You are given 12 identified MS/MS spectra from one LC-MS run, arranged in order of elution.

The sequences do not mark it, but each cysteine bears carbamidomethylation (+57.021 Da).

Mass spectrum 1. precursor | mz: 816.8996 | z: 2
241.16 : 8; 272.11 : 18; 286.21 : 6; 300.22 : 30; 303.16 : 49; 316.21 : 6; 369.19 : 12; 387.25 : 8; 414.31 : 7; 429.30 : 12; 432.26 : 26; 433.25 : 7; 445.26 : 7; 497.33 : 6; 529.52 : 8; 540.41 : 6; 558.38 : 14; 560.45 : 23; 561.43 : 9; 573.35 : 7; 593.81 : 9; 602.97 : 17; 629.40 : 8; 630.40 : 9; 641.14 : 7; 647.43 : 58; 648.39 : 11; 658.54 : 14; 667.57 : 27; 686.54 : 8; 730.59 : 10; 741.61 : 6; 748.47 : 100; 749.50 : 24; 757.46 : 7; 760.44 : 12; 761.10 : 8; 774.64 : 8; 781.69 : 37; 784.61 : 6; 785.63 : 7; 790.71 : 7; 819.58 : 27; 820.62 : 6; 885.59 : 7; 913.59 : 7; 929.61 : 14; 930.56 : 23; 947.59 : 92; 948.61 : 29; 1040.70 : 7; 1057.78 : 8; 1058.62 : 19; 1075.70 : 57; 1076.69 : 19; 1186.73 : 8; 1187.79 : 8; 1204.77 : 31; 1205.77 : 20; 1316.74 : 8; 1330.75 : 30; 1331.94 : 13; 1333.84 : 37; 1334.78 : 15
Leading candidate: LWEEQQATSKEQR [confident, 99%]
PTMs: none; Bond coverage: 11 of 12; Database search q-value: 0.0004; Order taken from the database: Q12-R13
Ions assigned: {"286.21": "y2-NH3", "300.22": "b2", "303.16": "y2", "414.31": "y3-H2O", "429.30": "b3", "432.26": "y3", "433.25": "y3 isotope", "529.52": "y9-H2O++", "540.41": "b4-H2O", "558.38": "b4", "560.45": "y4", "561.43": "y4 isotope", "602.97": "y10++", "629.40": "y5-H2O", "630.40": "y5-NH3", "647.43": "y5", "648.39": "y5 isotope", "658.54": "y11-H2O++ or a5", "667.57": "y11++", "686.54": "b5", "748.47": "y6", "749.50": "y6 isotope", "760.44": "y12++", "819.58": "y7", "820.62": "y7 isotope", "885.59": "b7", "929.61": "y8-H2O", "930.56": "y8-NH3", "947.59": "y8", "948.61": "y8 isotope", "1058.62": "y9-NH3", "1075.70": "y9", "1076.69": "y9 isotope", "1186.73": "y10-H2O", "1187.79": "y10-NH3", "1204.77": "y10", "1205.77": "y10 isotope", "1316.74": "y11-NH3", "1330.75": "b11", "1331.94": "b11 isotope", "1333.84": "y11", "1334.78": "y11 isotope"}

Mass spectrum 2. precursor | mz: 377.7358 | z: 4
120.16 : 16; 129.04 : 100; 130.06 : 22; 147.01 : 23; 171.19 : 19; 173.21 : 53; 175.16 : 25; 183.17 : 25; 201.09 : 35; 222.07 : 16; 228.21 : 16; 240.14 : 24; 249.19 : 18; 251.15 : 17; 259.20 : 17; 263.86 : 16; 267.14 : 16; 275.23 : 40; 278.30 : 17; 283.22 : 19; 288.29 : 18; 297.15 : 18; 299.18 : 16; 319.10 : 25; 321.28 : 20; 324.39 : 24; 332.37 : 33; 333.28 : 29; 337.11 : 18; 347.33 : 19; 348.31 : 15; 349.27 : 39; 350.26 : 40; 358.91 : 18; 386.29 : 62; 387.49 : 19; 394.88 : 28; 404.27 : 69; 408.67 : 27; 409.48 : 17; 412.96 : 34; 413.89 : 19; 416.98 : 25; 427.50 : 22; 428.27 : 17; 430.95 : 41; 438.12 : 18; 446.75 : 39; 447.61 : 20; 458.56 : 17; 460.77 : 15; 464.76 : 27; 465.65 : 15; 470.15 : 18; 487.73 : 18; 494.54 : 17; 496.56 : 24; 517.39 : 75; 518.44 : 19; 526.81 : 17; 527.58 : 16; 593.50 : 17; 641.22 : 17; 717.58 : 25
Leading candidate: VKVEHVVTVLEKK [confident, 99%]
PTMs: none; Bond coverage: 9 of 12; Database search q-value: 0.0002; Order taken from the database: V1-K2, V3-E4
Ions assigned: {"129.04": "y1-H2O", "147.01": "y1", "228.21": "b2", "275.23": "y2", "299.18": "a3", "404.27": "y3", "446.75": "b8++", "458.56": "y8++", "496.56": "b9++", "517.39": "y4", "518.44": "y4 isotope", "526.81": "y9++", "593.50": "b5", "641.22": "y11++", "717.58": "y6"}

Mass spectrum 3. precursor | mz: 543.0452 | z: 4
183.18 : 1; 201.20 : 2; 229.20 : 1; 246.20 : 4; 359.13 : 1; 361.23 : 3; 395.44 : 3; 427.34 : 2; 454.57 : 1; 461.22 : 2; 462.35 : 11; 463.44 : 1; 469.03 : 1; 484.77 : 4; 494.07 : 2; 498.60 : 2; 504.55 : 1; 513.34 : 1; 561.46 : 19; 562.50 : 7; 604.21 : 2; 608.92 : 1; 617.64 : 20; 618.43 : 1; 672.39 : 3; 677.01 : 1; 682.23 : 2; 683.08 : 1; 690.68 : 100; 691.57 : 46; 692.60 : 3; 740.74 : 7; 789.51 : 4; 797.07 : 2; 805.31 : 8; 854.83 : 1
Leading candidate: SDKVPPPRDLQFVEVTDVK [probable, 90%]
PTMs: none; Bond coverage: 6 of 18; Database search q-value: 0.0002; Order taken from the database: S1-Q11, T16-D17, V18-K19
Ions assigned: {"246.20": "y2", "395.44": "y7++", "462.35": "y4", "463.44": "y4 isotope", "494.07": "b13+++", "561.46": "y5", "562.50": "y5 isotope", "617.64": "b11++", "672.39": "y6-H2O", "690.68": "y6 or b12++", "740.74": "b13++", "789.51": "y7", "805.31": "b14++"}

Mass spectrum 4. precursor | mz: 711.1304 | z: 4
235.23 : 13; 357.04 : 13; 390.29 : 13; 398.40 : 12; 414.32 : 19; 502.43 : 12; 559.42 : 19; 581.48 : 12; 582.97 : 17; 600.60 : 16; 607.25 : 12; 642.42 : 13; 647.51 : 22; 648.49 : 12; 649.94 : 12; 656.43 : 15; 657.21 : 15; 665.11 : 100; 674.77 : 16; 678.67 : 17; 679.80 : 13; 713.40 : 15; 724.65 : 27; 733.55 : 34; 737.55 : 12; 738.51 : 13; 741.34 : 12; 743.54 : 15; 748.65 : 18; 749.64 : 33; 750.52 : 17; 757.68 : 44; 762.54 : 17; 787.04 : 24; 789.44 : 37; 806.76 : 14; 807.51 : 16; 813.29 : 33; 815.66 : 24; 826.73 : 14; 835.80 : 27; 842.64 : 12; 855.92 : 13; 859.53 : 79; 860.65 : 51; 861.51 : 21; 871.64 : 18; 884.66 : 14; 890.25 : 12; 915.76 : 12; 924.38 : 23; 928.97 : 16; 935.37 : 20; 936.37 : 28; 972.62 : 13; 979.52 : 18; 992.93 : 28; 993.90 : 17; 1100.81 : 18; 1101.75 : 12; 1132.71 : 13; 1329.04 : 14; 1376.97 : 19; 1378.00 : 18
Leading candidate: LKRPIEFSEYIHPVCLPDKETAAK [confident, 99%]
PTMs: only the fixed ones; Bond coverage: 13 of 23; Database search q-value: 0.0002; Order taken from the database: L1-R3, P4-E6, Y10-I11, P13-V14, K19-E20, T21-K24
Ions assigned: {"390.29": "y4", "398.40": "b3", "502.43": "y5-NH3", "647.51": "y6", "648.49": "y6 isotope", "665.11": "y12++", "733.55": "y13++", "737.55": "b6", "748.65": "b12-H2O++", "757.68": "b12++", "762.54": "y7", "815.66": "y21+++", "842.64": "y8-NH3", "855.92": "b14++", "859.53": "y8", "860.65": "y8 isotope", "871.64": "y15++", "884.66": "b7", "936.37": "y16++", "972.62": "y9", "979.52": "y17++", "1100.81": "b9", "1101.75": "b9 isotope", "1132.71": "y10", "1376.97": "b11", "1378.00": "b11 isotope"}

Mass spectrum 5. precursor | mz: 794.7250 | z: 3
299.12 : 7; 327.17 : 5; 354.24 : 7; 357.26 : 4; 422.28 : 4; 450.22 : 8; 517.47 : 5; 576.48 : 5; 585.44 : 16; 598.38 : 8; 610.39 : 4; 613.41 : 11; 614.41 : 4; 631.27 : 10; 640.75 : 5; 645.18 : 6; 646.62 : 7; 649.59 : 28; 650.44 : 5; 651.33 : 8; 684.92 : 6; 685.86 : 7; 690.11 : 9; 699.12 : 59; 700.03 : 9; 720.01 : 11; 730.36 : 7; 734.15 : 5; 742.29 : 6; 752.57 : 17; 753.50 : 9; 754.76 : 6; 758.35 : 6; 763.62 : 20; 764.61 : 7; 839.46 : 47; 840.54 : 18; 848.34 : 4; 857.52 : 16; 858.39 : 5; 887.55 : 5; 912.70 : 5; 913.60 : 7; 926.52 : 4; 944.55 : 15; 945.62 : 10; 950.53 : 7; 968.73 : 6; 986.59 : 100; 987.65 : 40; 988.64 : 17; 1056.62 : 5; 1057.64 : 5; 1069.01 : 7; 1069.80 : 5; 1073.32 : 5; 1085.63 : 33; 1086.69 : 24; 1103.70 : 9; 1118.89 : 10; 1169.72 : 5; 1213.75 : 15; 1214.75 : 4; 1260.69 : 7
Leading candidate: IKAHYEDSPQQVFSTEFEVK [confident, 99%]
PTMs: none; Bond coverage: 11 of 19; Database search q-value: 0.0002; Order taken from the database: I1-Y5, E6-D7, P9-Q10, E16-E18
Ions assigned: {"357.26": "y3-H2O", "585.44": "b10++ or a5", "613.41": "b5", "614.41": "b5 isotope", "649.59": "b11++", "651.33": "y5", "690.11": "b12-H2O++", "699.12": "b12++", "720.01": "y12++", "752.57": "y6", "753.50": "y6 isotope", "763.62": "y13++ or b13-H2O++", "839.46": "y7", "840.54": "y7 isotope", "857.52": "b7", "858.39": "b7 isotope", "926.52": "b8-H2O", "944.55": "b8", "945.62": "b8 isotope", "986.59": "y8", "987.65": "y8 isotope", "1069.01": "b18++", "1085.63": "y9", "1086.69": "y9 isotope", "1118.89": "b19++", "1169.72": "b10", "1213.75": "y10", "1214.75": "y10 isotope"}

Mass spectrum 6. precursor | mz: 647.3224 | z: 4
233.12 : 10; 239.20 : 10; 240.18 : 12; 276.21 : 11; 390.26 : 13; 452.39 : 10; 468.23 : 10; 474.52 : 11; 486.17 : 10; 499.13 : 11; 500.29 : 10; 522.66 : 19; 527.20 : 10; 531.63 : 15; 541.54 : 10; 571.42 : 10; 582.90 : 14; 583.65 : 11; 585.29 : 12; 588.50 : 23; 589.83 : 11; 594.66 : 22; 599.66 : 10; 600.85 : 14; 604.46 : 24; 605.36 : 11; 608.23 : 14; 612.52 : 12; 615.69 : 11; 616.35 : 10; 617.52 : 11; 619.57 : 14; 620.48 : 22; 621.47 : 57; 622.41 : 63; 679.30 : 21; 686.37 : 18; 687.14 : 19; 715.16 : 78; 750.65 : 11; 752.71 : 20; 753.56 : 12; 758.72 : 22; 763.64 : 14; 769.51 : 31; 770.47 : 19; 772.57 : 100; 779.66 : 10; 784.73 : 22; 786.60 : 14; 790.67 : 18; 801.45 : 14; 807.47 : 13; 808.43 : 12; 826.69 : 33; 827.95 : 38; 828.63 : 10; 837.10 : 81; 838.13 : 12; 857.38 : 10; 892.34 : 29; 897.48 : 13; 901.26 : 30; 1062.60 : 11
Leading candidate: QKPDGIFQEDGPVIHQEM[Oxidation]IGGFK [probable, 90%]
PTMs: oxidation on M18; Bond coverage: 7 of 22; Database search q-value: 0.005; Order taken from the database: Q1-F7, P12-V13, H15-K23
Ions assigned: {"239.20": "b2-H2O", "240.18": "b2-NH3", "276.21": "y2-H2O", "588.50": "y10++", "608.23": "b11++", "621.47": "b6-H2O", "622.41": "b6-NH3", "686.37": "y12++", "715.16": "y13++", "772.57": "y14++", "786.60": "b7", "827.95": "y15-H2O++", "837.10": "y15++", "897.48": "b8-NH3", "901.26": "y16++", "1062.60": "y9"}

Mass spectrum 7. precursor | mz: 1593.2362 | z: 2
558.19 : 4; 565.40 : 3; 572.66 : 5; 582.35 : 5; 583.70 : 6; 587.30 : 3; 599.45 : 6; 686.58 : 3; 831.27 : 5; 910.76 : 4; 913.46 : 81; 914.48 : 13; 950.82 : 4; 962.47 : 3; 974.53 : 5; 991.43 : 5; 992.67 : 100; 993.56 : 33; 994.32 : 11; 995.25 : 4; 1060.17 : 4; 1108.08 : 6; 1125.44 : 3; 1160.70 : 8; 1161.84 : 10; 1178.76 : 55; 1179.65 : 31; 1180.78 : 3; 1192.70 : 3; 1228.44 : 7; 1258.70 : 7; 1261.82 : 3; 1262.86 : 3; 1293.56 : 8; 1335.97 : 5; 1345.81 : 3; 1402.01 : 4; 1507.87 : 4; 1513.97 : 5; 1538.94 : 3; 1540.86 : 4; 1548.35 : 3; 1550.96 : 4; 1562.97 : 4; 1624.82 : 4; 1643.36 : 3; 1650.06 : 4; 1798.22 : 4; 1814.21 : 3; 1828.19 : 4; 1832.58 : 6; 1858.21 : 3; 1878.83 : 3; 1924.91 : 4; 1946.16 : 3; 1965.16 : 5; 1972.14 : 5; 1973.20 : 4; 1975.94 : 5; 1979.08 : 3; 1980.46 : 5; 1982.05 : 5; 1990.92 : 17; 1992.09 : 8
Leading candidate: ARQPESEDKYGTTTSQLDADGSYFLYSR [probable, 90%]
PTMs: none; Bond coverage: 7 of 27; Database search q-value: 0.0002; Order taken from the database: A1-E5, S6-D8, K9-Y10, T12-L17, A19-D20, G21-R28
Ions assigned: {"565.40": "b5-NH3", "582.35": "b5", "913.46": "b8", "914.48": "b8 isotope", "974.53": "y8-H2O", "992.67": "y8", "993.56": "y8 isotope", "1160.70": "y10-H2O", "1178.76": "y10", "1179.65": "y10 isotope", "1261.82": "b11", "1262.86": "b11 isotope", "1293.56": "y11", "1345.81": "b12-NH3", "1924.91": "y17", "1982.05": "y18", "1990.92": "b18-NH3", "1992.09": "b18-NH3 isotope"}

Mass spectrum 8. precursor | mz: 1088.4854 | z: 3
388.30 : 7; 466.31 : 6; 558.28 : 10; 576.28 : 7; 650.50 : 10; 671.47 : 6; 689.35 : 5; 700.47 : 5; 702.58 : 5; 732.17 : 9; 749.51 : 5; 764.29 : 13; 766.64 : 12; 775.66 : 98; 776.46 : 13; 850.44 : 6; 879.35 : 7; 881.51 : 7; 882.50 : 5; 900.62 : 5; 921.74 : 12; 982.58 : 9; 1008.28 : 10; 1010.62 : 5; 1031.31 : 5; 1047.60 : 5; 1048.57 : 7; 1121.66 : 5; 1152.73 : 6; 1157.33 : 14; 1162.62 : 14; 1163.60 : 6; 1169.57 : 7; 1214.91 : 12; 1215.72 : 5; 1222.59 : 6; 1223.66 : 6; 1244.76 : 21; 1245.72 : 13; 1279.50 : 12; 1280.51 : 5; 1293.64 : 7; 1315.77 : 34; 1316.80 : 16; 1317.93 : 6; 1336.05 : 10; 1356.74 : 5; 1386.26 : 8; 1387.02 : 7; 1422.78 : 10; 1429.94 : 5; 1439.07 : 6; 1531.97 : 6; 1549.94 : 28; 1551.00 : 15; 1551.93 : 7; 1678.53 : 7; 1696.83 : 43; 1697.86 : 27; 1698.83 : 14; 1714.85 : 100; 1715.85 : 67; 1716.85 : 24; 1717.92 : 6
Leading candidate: EYEATLEDCCAKEDPHACYATVFDKLK [confident, 99%]
PTMs: only the fixed ones; Bond coverage: 12 of 26; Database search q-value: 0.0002; Order taken from the database: E1-A4, C9-D14, P15-H16, C18-Y19, A20-T21, F23-D24, K25-K27
Ions assigned: {"388.30": "y3", "576.28": "b5-H2O", "650.50": "y5", "689.35": "b6-H2O", "749.51": "y6", "766.64": "y13-H2O++", "775.66": "y13++", "921.74": "y8", "1010.62": "b17++", "1157.33": "y19++", "1214.91": "y20++", "1244.76": "y10", "1245.72": "y10 isotope", "1279.50": "y21++", "1315.77": "y11", "1316.80": "y11 isotope", "1336.05": "y22++", "1386.26": "y23++", "1531.97": "y13-H2O", "1549.94": "y13", "1551.00": "y13 isotope", "1696.83": "b14-H2O", "1697.86": "b14-H2O isotope", "1714.85": "b14", "1715.85": "b14 isotope"}

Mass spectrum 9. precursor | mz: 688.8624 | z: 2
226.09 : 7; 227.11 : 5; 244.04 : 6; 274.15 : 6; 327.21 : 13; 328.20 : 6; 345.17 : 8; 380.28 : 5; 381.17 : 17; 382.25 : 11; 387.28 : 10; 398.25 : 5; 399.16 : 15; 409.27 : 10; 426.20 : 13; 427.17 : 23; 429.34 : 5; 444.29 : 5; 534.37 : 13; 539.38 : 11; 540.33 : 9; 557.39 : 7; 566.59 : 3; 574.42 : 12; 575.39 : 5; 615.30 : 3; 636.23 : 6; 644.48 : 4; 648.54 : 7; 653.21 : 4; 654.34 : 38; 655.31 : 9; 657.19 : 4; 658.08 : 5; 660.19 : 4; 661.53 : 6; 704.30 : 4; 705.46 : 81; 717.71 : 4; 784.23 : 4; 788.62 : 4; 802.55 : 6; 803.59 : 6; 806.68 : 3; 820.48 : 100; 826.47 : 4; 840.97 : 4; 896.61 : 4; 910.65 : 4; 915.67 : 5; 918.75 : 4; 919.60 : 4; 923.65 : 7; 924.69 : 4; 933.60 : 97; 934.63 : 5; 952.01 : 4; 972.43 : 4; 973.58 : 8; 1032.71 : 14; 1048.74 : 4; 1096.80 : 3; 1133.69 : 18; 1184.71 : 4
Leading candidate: QDTVLDGNFIVR [confident, 99%]
PTMs: none; Bond coverage: 9 of 11; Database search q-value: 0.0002; Order taken from the database: Q1-D2, V11-R12
Ions assigned: {"226.09": "b2-H2O", "244.04": "b2", "274.15": "y2", "327.21": "b3-H2O", "345.17": "b3", "387.28": "y3", "426.20": "b4-H2O", "427.17": "b4-NH3", "444.29": "b4", "534.37": "y4", "539.38": "b5-H2O", "557.39": "b5", "648.54": "y5", "654.34": "b6-H2O", "705.46": "y6", "802.55": "y7-H2O", "820.48": "y7", "826.47": "b8-NH3", "933.60": "y8", "934.63": "y8 isotope", "972.43": "b9-H2O", "973.58": "b9-NH3", "1032.71": "y9", "1133.69": "y10", "1184.71": "b11-H2O"}

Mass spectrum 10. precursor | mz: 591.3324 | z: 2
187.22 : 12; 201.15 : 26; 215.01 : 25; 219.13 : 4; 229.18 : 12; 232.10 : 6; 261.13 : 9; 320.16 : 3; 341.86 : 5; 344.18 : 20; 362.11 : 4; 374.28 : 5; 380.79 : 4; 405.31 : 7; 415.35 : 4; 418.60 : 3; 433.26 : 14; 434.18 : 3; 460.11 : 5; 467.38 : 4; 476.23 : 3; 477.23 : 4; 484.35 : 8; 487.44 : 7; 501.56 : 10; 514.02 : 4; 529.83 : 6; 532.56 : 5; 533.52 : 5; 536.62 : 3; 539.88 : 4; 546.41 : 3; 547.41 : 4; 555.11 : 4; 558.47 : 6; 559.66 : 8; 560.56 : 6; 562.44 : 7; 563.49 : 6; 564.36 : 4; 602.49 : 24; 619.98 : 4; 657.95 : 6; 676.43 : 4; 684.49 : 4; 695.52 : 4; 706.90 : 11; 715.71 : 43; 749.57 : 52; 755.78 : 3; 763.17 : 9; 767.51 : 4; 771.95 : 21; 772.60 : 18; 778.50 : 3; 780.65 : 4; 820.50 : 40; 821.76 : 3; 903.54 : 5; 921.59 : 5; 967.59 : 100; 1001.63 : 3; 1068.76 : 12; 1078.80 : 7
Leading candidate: ITFAFDLLGGK [confident, 99%]
PTMs: none; Bond coverage: 8 of 10; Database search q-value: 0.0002; Order taken from the database: G9-K11
Ions assigned: {"187.22": "a2", "215.01": "b2", "261.13": "y3", "344.18": "b3-H2O", "374.28": "y4", "405.31": "a4", "415.35": "b4-H2O", "433.26": "b4", "434.18": "b4 isotope", "484.35": "y9++", "487.44": "y5", "562.44": "b5-H2O", "602.49": "y6", "695.52": "b6", "749.57": "y7", "820.50": "y8", "903.54": "b8-H2O", "921.59": "b8", "967.59": "y9", "1068.76": "y10"}

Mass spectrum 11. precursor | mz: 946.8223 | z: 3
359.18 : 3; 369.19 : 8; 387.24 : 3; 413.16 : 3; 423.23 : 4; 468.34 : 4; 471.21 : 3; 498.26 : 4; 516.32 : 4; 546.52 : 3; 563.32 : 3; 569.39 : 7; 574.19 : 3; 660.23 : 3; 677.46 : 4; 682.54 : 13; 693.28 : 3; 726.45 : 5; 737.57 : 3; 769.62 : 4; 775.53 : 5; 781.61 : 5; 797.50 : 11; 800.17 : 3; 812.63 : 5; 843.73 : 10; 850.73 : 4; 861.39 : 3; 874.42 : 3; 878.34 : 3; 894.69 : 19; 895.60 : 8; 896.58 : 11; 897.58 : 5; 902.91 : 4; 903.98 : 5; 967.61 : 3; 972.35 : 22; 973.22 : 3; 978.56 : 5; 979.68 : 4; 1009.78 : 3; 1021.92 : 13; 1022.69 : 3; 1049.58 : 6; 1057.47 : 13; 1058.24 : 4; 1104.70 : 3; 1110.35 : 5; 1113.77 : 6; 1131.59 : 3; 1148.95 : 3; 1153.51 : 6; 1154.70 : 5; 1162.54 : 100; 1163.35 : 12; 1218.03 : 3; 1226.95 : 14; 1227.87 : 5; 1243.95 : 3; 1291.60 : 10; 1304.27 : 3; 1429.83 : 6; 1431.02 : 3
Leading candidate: AGEEEPLAVAWSTNRFADLVLTHVGR [confident, 99%]
PTMs: none; Bond coverage: 17 of 25; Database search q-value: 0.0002; Order taken from the database: A1-E3, T13-A17, H23-V24, G25-R26
Ions assigned: {"387.24": "b4", "468.34": "y4", "498.26": "b5-H2O", "516.32": "b5", "569.39": "y5", "682.54": "y6", "726.45": "b7", "781.61": "y7", "797.50": "b8", "800.17": "y14++", "843.73": "y15++", "894.69": "y8", "895.60": "y8 isotope", "896.58": "b9", "897.58": "b9 isotope", "967.61": "b10", "972.35": "y17++", "1009.78": "y9", "1021.92": "y18++", "1057.47": "y19++", "1113.77": "y20++", "1162.54": "y21++", "1226.95": "y22++", "1291.60": "y23++", "1304.27": "b24++"}

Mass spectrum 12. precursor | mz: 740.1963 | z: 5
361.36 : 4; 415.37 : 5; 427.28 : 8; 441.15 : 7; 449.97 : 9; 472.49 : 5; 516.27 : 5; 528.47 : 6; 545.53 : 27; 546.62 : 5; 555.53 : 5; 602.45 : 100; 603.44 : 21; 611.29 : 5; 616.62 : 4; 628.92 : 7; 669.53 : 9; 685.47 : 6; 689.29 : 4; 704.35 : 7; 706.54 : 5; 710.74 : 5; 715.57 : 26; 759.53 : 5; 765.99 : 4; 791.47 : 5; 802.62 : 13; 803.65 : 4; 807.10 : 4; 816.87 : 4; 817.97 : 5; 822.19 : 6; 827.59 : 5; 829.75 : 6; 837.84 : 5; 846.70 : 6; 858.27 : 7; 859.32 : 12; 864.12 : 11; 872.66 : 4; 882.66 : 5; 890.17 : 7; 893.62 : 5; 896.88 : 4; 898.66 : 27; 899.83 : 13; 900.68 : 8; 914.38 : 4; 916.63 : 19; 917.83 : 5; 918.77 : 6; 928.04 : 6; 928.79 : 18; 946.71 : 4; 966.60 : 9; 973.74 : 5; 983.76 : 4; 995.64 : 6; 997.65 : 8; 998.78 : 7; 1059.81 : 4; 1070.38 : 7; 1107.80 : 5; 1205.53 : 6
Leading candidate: EKDVSLTAFVLIALHEAKDICEAQVNSLGPSITK [probable, 90%]
PTMs: only the fixed ones; Bond coverage: 8 of 33; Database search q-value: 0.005; Order taken from the database: E1-V4, S5-K18, D19-V25, P30-S31, I32-K34
Ions assigned: {"361.36": "y3", "472.49": "b4", "545.53": "y5", "546.62": "y5 isotope", "602.45": "y6", "603.44": "y6 isotope", "715.57": "y7", "802.62": "y8", "803.65": "y8 isotope", "898.66": "y9-H2O", "899.83": "y9-H2O isotope", "916.63": "y9", "917.83": "y9 isotope", "983.76": "b18++", "997.65": "y10-H2O"}

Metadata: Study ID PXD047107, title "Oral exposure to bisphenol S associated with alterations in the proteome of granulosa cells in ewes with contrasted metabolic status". The origin of the sample is Ovis aries. Sample conditions: strain: Ile-de-France; material: granulosa cells from preovulatory follicles; fraction: gel band 1. Proteolytic enzyme: trypsin. Instrument | LTQ Orbitrap Velos. Fragment m/z values are accurate only to about 0.5.